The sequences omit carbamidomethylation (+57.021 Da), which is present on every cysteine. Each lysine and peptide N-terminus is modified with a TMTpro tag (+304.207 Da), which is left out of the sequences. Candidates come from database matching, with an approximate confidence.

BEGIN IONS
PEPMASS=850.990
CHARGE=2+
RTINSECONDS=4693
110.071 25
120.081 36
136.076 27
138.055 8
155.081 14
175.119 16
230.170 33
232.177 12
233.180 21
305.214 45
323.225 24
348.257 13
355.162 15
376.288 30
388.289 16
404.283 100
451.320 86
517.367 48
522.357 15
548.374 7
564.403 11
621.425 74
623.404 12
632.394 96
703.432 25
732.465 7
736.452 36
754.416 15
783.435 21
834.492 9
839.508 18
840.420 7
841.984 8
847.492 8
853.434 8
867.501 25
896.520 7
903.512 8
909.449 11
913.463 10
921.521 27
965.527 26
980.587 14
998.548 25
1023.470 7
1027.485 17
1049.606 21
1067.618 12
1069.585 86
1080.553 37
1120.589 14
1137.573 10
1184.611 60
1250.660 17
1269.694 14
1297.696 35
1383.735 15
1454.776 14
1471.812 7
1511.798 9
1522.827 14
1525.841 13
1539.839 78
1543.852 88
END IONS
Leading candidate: VIN(+0.98)AFDDGLK
Conf.: 0.99
Also possible: none
PTMs: deamidation on N3; Explained intensity: 53%; Observed mass: 1699.965 Da; Residues whose order the peaks leave open: F5-D6
What each peak is: 404.283 b1, 632.394 b3, 451.320 y1, 1069.585 y7, 621.425 y3, 1184.611 y8, 517.367 b2, 305.214 intact tag, 1080.553 b7, 736.452 y4, 120.081 immonium F, 1297.696 y9, 376.288 a1, 965.527 b6, 998.548 y6, 703.432 b4, 1250.660 b9, 564.403 y2, 1137.573 b8, 841.984 prec-H2O²⁺

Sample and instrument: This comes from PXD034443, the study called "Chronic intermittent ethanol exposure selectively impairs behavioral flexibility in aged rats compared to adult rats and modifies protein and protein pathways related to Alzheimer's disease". Species: Rattus norvegicus. Recorded for this sample: material: hippocampus; time: aged (70 weeks old at start); tmt mix: ethanol gavage and water gavage rats; fraction: 23. The proteins were cleaved with trypsin. These spectra were measured on Q Exactive HF.